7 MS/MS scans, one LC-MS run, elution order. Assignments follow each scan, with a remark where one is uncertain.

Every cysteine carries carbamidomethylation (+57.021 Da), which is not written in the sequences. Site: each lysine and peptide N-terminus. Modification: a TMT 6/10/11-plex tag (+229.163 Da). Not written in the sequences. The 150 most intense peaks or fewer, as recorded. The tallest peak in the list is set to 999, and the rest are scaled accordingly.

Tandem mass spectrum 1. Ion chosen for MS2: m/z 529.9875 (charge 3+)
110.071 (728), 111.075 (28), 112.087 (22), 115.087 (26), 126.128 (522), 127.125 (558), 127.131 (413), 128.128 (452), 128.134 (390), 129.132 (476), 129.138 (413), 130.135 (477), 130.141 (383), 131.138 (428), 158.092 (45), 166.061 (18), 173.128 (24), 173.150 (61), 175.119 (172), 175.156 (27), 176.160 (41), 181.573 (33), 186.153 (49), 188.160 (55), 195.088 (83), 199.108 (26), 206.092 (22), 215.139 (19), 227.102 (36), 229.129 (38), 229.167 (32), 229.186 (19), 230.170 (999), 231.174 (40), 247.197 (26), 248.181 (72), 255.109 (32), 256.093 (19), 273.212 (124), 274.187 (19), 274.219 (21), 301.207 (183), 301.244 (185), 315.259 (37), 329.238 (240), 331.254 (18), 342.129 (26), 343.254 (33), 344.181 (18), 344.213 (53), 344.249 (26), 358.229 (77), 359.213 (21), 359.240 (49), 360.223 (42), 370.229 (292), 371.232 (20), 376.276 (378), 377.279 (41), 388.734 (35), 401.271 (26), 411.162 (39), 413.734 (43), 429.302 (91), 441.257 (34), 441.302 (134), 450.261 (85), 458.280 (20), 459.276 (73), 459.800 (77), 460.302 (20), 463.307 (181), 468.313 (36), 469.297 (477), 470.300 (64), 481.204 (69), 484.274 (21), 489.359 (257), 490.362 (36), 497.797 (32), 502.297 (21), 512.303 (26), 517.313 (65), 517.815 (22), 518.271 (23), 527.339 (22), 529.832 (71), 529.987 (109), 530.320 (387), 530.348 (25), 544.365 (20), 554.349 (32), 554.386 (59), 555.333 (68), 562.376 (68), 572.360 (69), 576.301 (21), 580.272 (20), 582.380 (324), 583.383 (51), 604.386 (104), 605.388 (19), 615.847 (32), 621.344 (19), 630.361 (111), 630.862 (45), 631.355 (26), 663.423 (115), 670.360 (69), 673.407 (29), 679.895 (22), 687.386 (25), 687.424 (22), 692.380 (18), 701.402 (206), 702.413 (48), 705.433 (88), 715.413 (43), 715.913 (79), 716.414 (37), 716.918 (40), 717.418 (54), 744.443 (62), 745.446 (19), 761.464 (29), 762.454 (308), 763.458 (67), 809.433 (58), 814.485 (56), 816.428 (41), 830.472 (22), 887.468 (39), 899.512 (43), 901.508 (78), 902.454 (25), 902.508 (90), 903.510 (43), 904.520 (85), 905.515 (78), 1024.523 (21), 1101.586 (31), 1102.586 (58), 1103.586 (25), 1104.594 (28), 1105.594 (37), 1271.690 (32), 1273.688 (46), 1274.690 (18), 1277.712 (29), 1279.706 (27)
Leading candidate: VPEDRVTVSK (0.98)
Chemical formula: C64[13C]8H124N16[15N]2O21; Bonds covered: 8 of 9; Protein's organism: Mus musculus
Identified fragments: 230.170 -> tag ion | 127.125 -> reporter ion | 126.128 -> reporter ion | 130.135 -> reporter ion | 129.132 -> reporter ion | 128.128 -> reporter ion | 131.138 -> reporter ion | 129.138 -> reporter ion | 127.131 -> reporter ion | 128.134 -> reporter ion | 130.141 -> reporter ion | 376.276 -> y1 | 329.238 -> b1 | 301.244 -> a1 | 463.307 -> y2 | 663.423 -> y4 | 630.361 -> y9²⁺ | 529.987 -> precursor³⁺ | 459.800 -> y6²⁺ | 670.360 -> b4 | 562.376 -> y3 | 555.333 -> b3 | 517.313 -> y7²⁺ | 809.433 -> b5-NH3 | 630.862 -> y9²⁺ isotope | 413.734 -> b5²⁺ | 377.279 -> y1 isotope | 231.174 -> tag ion isotope | 517.815 -> y7²⁺ isotope | 527.339 -> a3 | 112.087 -> imm R-NH3 | 460.302 -> y6²⁺ isotope | 544.365 -> y3-H2O

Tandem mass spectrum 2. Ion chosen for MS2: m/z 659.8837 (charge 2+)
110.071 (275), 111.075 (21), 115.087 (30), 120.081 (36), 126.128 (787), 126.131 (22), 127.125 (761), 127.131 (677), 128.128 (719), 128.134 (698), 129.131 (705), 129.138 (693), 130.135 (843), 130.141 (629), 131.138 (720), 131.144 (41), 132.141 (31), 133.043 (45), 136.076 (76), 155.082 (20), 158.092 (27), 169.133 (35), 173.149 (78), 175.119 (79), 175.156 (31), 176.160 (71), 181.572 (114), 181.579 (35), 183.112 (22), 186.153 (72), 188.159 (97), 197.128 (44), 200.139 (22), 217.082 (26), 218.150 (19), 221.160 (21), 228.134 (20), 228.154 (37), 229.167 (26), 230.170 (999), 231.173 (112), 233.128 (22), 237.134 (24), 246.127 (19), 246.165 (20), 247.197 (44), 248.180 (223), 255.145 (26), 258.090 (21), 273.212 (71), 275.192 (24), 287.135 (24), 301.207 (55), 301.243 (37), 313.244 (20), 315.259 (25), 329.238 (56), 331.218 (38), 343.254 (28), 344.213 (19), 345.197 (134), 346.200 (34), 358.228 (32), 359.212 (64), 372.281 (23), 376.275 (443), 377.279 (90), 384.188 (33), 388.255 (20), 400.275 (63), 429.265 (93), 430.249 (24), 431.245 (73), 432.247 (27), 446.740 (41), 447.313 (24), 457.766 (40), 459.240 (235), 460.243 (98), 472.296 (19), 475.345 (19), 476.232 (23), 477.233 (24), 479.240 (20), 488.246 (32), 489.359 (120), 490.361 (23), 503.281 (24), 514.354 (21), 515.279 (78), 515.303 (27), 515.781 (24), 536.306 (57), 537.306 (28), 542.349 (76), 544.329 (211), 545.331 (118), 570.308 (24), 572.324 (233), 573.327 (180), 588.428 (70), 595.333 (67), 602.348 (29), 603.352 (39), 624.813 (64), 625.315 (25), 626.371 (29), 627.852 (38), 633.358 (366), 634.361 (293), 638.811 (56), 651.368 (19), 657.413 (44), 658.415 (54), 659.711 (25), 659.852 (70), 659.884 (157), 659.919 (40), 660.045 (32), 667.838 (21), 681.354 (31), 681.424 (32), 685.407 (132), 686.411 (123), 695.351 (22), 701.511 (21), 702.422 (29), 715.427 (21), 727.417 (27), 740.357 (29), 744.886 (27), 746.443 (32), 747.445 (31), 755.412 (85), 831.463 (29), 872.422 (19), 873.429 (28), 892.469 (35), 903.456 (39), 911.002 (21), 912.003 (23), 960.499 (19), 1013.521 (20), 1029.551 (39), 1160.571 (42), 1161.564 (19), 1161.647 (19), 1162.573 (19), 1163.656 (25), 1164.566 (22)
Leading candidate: not identified

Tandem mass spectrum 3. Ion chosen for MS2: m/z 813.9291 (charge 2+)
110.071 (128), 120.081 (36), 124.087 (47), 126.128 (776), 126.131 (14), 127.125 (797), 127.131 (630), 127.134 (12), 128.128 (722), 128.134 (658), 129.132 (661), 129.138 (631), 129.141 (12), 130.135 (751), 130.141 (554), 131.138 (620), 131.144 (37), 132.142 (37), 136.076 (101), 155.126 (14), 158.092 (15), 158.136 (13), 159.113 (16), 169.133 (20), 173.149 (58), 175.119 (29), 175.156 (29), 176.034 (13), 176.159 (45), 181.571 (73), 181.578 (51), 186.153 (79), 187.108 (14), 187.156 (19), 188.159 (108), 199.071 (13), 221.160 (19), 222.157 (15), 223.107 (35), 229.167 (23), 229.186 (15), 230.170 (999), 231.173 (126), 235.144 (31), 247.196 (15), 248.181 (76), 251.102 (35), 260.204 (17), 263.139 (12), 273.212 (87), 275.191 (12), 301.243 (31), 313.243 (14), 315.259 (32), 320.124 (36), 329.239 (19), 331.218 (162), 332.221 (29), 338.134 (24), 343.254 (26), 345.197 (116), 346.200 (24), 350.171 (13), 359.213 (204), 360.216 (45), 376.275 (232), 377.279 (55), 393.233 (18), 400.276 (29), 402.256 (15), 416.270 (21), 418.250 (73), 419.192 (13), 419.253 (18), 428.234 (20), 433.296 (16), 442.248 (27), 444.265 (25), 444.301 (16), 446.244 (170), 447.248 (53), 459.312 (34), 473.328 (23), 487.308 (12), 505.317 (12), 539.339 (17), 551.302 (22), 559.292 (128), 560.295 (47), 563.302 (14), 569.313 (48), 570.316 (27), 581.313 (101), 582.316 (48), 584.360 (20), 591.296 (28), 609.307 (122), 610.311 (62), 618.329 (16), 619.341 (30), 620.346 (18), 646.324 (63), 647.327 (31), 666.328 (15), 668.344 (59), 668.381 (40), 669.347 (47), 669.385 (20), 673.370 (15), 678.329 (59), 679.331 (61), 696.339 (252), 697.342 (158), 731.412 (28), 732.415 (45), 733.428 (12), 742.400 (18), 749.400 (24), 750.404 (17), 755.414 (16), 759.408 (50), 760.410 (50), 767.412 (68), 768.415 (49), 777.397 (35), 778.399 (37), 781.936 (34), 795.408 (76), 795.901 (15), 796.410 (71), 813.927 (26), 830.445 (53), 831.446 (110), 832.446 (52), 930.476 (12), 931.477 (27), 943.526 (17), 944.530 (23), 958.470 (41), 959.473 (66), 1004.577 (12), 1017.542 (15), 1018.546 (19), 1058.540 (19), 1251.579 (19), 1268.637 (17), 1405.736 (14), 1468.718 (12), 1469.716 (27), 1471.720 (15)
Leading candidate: no reliable match
Seems to contain ions of: DVDSLALCM(ox)K (2+, m/z 813.43): 376.275 -> y1 | 444.265 -> b2 | 559.292 -> b3 | 646.324 -> b4 | 759.408 -> b5 | 830.445 -> b6 | 943.526 -> b7

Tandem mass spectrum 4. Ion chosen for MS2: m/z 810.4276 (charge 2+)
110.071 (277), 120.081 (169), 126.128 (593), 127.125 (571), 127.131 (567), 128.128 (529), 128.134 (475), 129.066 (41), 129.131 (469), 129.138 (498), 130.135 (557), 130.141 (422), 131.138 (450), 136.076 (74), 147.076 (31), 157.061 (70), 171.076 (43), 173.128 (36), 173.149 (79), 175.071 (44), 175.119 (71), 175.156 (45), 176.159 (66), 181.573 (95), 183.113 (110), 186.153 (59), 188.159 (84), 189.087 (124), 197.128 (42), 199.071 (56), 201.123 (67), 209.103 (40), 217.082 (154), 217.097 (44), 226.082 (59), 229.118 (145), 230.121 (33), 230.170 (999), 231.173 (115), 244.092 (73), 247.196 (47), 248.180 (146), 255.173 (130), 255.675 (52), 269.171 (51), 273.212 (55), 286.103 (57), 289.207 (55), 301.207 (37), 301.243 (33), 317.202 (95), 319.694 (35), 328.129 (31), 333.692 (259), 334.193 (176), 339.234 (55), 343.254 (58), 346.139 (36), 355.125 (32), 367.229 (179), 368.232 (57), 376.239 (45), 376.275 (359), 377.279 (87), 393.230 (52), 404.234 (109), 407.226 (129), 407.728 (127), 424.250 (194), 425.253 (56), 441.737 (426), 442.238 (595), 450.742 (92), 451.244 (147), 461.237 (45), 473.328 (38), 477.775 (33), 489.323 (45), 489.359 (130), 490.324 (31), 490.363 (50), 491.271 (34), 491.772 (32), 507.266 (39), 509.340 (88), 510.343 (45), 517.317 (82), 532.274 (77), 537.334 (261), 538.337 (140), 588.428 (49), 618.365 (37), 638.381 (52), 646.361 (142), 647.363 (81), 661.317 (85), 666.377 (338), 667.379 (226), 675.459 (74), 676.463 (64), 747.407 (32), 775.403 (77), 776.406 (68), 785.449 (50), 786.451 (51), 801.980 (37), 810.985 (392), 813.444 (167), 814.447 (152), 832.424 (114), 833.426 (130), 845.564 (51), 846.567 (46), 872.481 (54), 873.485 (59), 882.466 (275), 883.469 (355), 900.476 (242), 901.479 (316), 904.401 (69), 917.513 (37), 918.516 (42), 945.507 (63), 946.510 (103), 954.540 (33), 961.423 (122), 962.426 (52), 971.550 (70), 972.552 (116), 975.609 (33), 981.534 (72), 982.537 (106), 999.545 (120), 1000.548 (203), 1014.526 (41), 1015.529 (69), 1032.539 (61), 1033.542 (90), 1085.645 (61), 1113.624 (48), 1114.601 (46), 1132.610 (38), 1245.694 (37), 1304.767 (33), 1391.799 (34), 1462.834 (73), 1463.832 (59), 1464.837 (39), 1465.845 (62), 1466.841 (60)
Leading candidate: HGIEFSVISSSEV (0.75)
Identified fragments: 230.170 -> tag ion | 126.128 -> reporter ion | 127.125 -> reporter ion | 127.131 -> reporter ion | 130.135 -> reporter ion | 128.128 -> reporter ion | 129.138 -> reporter ion | 128.134 -> reporter ion | 129.131 -> reporter ion | 131.138 -> reporter ion | 441.737 -> b6-H2O²⁺ | 130.141 -> reporter ion | 666.377 -> b4 | 110.071 -> imm H | 882.466 -> b6-H2O | 537.334 -> b3 | 900.476 -> b6 | 667.379 -> b4 isotope | 424.250 -> b2 | 367.229 -> b1 | 120.081 -> imm F | 813.444 -> b5 | 814.447 -> b5 isotope | 229.118 -> y2-H2O | 538.337 -> b3 isotope | 999.545 -> b7 | 231.173 -> tag ion isotope | 450.742 -> b6²⁺ | 509.340 -> a3 | 981.534 -> b7-H2O | 971.550 -> a7 | 873.485 -> a6 isotope | 368.232 -> b1 isotope | 425.253 -> b2 isotope | 339.234 -> a1 | 872.481 -> a6 | 638.381 -> a4 | 786.451 -> a5 isotope | 785.449 -> a5 | 510.343 -> a3 isotope | 491.271 -> b7-H2O²⁺ | 230.121 -> y2-H2O isotope | 491.772 -> b7-H2O²⁺ isotope

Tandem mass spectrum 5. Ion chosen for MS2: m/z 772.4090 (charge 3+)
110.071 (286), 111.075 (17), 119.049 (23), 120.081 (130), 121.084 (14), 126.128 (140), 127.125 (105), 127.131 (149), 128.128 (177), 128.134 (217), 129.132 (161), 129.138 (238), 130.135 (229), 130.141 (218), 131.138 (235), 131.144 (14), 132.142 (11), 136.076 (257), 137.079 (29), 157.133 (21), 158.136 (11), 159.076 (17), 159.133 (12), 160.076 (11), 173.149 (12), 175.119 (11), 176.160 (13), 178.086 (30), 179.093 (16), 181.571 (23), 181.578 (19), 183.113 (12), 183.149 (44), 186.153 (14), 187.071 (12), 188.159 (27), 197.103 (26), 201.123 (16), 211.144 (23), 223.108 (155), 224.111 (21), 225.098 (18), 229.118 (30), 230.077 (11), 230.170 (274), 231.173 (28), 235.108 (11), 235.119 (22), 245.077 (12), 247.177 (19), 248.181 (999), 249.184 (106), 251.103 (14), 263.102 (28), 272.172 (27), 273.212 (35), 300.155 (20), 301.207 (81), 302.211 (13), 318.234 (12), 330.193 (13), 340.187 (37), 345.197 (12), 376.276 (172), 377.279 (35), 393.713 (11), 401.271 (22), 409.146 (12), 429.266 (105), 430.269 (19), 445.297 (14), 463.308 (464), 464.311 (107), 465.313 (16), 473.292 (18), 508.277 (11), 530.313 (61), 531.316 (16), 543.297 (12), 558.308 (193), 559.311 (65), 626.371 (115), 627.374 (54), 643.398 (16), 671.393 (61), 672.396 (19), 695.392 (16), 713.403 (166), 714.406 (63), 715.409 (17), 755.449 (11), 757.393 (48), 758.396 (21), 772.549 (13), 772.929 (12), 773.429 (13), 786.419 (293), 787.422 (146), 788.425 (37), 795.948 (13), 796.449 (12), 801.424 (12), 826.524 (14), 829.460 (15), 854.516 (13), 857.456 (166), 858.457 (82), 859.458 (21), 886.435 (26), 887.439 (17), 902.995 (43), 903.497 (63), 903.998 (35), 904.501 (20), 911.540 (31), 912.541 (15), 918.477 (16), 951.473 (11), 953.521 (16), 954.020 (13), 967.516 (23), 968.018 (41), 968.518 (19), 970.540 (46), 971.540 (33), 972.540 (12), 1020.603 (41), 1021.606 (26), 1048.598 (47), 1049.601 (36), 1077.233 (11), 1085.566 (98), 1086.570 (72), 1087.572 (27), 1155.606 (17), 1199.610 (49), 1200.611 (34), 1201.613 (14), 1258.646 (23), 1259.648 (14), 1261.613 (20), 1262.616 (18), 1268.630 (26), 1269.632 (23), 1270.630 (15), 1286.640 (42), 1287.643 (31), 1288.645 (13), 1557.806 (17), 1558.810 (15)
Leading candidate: unknown

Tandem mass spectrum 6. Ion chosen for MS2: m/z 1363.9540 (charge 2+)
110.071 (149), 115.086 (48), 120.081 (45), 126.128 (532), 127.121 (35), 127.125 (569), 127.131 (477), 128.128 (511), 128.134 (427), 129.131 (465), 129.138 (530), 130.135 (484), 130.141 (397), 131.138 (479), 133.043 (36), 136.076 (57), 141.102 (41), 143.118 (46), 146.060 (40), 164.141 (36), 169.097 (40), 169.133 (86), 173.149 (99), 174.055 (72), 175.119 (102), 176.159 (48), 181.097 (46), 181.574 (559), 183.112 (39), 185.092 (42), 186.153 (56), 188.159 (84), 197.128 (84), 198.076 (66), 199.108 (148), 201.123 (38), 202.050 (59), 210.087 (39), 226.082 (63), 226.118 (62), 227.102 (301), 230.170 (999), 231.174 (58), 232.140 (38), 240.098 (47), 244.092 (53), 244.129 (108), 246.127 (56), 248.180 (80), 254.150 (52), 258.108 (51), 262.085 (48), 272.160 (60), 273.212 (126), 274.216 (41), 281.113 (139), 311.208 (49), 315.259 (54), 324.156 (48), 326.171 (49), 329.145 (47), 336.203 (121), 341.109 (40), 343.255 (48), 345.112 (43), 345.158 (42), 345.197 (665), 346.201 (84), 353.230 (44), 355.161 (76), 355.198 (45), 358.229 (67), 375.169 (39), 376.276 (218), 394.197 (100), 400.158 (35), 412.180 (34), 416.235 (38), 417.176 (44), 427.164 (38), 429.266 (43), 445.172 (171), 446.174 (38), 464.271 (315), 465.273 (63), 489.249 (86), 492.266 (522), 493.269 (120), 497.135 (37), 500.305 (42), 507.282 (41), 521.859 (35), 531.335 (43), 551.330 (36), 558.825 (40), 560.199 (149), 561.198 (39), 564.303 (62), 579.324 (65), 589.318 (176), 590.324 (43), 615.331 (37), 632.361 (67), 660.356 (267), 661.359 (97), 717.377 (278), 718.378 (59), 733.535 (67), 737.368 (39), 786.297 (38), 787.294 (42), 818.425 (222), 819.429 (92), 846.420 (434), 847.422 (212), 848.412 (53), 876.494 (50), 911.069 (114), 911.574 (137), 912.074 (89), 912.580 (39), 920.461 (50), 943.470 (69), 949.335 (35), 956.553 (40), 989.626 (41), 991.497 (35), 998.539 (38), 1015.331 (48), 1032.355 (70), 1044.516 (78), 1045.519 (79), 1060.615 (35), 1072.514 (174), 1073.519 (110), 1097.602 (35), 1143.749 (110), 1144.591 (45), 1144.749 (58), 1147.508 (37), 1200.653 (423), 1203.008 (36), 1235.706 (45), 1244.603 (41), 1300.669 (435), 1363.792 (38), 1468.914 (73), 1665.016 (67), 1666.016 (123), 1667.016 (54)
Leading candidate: no confident match

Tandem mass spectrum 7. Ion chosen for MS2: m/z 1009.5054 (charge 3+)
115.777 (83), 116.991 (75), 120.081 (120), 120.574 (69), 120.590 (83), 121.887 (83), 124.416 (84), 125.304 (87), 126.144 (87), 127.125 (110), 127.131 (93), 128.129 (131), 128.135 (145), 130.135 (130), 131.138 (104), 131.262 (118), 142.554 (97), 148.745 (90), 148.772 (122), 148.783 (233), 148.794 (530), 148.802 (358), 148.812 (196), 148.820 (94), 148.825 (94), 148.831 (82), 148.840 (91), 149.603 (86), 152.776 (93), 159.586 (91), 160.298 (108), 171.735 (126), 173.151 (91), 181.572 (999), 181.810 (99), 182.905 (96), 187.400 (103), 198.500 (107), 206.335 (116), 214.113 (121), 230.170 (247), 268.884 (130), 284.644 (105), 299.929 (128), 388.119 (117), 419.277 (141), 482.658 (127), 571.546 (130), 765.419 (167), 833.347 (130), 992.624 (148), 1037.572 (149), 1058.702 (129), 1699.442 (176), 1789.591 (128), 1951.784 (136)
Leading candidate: no peptide assigned

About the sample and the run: Organism(s): Mus musculus. Hippocampus lysis, trypsin digestion, TMT 10-plex labelling, pooling, C18 cleanup, sequential TiO2/Fe-NTA phosphoenrichment (flow-through for total proteome), high-pH reversed-phase fractionation; DDA on Orbitrap Eclipse with HCD MS2 or SPS MS3. Sample conditions: strain: C57BL/6J background; material: hippocampus; time: postnatal day 20; extract: total proteome (phospho-enrichment flow-through), high-pH reversed-phase fraction; tmt mix: 5 control and 5 Ndr1/2 double knockout hippocampi; fraction: high-pH fraction 4. The enzyme used for digestion was trypsin. Spectra from Orbitrap Eclipse, fragmentation method HCD.